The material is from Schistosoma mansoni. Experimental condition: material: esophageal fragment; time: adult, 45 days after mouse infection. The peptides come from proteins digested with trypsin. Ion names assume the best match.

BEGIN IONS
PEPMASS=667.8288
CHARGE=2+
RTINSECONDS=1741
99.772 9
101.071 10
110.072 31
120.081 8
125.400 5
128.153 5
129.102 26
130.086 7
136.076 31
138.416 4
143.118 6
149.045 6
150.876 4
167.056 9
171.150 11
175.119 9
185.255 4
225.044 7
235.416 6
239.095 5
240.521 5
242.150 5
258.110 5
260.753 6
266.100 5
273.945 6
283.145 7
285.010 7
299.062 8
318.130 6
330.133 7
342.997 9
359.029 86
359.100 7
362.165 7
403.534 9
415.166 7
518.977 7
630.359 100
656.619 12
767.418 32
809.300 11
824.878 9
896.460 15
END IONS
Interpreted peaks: 101.071: Q immonium | 110.072: H immonium | 120.081: F immonium | 136.076: Y immonium | 175.119: y1 | 283.145: a2 | 630.359: y6 | 767.418: y7 | 896.460: y8
Ranked matches:
1) FYQEHPLSASR | high
Mass error: +1.2 ppm
Protein: RNA helicase (A0A3Q0KCI5)
Taxon: Schistosoma mansoni
Measured neutral mass: 1333.643 Da